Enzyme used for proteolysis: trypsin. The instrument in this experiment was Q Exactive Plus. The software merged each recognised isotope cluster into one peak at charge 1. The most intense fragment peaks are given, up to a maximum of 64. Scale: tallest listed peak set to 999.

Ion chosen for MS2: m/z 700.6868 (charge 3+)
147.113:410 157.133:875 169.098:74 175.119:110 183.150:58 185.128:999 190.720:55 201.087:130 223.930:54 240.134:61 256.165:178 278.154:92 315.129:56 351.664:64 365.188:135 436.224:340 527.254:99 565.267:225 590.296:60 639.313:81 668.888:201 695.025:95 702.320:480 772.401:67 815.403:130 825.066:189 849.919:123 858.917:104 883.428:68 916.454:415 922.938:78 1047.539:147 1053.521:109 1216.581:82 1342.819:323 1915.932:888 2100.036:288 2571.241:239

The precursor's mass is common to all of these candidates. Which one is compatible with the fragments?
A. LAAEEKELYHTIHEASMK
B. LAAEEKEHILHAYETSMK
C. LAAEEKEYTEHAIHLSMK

Candidate A: LAAEEKELYHTIHEASMK. Tally of matched b and y ions: 17 for A, 7 for B and 7 for C.

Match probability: 0.99
Fragment annotation:
147.113 y1+
278.154 y2+
365.188 y3+
436.224 y4+
565.267 y5+
702.320 y6+
351.664 y6++
815.403 y7+
916.454 y8+
1053.521 y9+
527.254 y9++
1216.581 y10+
922.938 y15++
1915.932 y16+
639.313 y16+++
185.128 b2+
256.165 b3+
1047.539 b9+
849.919 y14-NH3++
157.133 a2+
2100.036 precursor+
201.087 internal AE